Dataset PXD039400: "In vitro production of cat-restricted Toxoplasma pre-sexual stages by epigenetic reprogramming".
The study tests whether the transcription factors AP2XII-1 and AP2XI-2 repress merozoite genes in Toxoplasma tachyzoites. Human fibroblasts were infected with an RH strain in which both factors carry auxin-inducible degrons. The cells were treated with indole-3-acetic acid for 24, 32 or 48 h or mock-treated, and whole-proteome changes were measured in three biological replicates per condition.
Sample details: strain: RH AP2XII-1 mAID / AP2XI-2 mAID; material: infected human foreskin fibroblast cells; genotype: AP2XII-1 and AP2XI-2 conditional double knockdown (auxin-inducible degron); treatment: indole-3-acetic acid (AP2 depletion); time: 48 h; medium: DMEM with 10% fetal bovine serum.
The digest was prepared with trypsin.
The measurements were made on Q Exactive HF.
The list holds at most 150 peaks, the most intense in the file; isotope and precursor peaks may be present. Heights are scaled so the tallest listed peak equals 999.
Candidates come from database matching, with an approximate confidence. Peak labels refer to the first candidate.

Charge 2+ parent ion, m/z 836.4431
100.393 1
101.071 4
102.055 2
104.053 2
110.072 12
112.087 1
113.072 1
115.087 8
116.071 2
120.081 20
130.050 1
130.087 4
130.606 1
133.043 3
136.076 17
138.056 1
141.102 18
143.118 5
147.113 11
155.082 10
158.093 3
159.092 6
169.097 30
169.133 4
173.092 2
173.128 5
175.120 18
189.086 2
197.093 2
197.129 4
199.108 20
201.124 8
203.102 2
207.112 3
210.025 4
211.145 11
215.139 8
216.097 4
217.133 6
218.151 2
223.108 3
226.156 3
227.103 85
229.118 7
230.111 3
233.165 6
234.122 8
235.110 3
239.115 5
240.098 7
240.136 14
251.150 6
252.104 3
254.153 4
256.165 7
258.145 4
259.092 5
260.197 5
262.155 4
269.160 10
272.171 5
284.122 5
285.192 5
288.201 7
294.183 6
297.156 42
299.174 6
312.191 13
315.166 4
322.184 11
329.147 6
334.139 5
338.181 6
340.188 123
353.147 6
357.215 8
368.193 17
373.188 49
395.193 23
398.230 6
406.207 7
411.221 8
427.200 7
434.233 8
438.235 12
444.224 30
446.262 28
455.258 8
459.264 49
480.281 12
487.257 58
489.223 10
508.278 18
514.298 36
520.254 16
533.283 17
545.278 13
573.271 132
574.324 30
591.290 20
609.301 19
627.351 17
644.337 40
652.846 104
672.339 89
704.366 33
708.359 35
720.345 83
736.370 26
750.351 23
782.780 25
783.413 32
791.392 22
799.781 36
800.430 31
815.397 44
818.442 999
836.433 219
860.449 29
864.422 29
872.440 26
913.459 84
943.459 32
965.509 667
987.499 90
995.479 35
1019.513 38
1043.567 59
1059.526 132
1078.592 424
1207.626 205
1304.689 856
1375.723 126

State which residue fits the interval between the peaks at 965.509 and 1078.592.
The spacing of 113.083 matches leucine or isoleucine (L/I), whose residue mass is 113.084.

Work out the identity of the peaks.
147.11 → y1
446.26 → y4
574.32 → y5
818.44 → y7
965.51 → y8
1078.59 → y9
1207.63 → y10
1304.69 → y11
652.85 → y11^2
1375.72 → y12
297.16 → b4
368.19 → b5
130.09 → y1-NH3
357.22 → y3-H2O
704.37 → y6-NH3
800.43 → y7-H2O
644.34 → y11-NH3^2
101.07 → a2
269.16 → a4
141.10 → int(AP-CO)
169.10 → int(AP)
199.11 → int(PE-CO)
201.12 → int(EV-CO)
227.10 → int(PE)
229.12 → int(EV)
240.14 → int(AAP)
329.15 → int(QAE)
340.19 → int(PEI)
373.19 → int(PFQ)
395.19 → int(PAPE)
411.22 → int(APEI)
444.22 → int(PFQA)
487.26 → int(PEIF)
508.28 → int(PAPEI)
520.25 → int(FPFQ)
573.27 → int(PFQAE)
672.34 → int(PFQAEV)
102.06 → Imm-E
120.08 → Imm-F

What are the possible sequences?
{"GAAPAPEIFPFQAEVK": 0.99}

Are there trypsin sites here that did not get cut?
It has none.

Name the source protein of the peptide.
Heat shock protein 90, putative (BN1205_094510, A0A0F7V7Z5, Toxoplasma gondii), residues 240 to 255 (not unique: other genes encoding it, 1).

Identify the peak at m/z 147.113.
The peak at m/z 147.113 is assigned to y1, which represents the last residue (K), charge 1+.